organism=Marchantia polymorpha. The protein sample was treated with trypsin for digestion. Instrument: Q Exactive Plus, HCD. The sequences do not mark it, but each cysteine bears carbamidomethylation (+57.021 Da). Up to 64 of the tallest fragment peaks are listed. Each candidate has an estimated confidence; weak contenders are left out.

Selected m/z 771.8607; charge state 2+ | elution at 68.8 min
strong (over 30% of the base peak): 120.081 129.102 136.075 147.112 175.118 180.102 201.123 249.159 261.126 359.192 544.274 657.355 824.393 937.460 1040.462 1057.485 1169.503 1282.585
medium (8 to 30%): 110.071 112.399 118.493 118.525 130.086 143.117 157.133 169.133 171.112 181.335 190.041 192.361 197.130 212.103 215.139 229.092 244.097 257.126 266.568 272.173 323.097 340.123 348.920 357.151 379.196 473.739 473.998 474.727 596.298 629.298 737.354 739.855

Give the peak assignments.
147.112: y1 +K, 737.354: y6, 824.393: y7 +S, 1040.462: y9 +TD, 1169.503: y10 +E, 1282.585: y11 +I, 261.126: b2 +LM(ox), 129.102: y1-H2O, 130.086: y1-NH3, 739.855: precursor-CH4SO++, 136.075: imm Y

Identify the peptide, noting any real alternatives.
LM(ox)IETDSPYCGIK
Match confidence: 99%

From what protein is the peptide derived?
TatD related DNase (AXG93_3457s1270, A0A176VZH3), residues 230 to 242 (shared; other genes: 1).